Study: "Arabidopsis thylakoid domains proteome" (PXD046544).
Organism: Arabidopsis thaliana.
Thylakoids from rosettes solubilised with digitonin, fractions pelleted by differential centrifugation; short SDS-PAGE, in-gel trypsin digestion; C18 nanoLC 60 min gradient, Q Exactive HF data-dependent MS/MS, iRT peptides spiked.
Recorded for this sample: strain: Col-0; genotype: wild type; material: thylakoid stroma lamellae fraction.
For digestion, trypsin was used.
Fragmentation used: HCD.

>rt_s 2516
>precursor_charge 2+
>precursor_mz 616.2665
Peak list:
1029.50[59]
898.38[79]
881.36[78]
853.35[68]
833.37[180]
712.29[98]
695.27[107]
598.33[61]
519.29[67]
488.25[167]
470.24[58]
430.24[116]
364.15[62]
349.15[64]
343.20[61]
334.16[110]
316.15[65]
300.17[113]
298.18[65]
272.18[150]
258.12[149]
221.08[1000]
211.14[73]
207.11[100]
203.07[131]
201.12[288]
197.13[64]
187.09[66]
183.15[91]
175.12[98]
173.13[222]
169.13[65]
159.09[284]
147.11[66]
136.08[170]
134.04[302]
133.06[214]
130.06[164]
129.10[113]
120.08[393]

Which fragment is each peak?
134.04 y1 +D | 221.08 y2 +S | 334.16 y3 +L | 349.15 b3 +FSN | 712.29 b6 +YEA | 898.38 b7 +W | 203.07 y2-H2O | 316.15 y3-H2O | 695.27 b6-NH3 | 207.11 a2 | 173.13 internal LS-CO | 201.12 internal LS | 258.12 internal AW | 272.18 internal WL-CO | 300.17 internal WL | 364.15 internal YEA | 120.08 immonium F | 136.08 immonium Y | 159.09 immonium W

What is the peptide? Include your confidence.
#1 FSNYEAWLSD (99%)

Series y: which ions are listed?
y1, y2 and y3.

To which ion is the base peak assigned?
Assignment for m/z 221.08: y2, i.e. the last 2 residues (SD), charge 1+.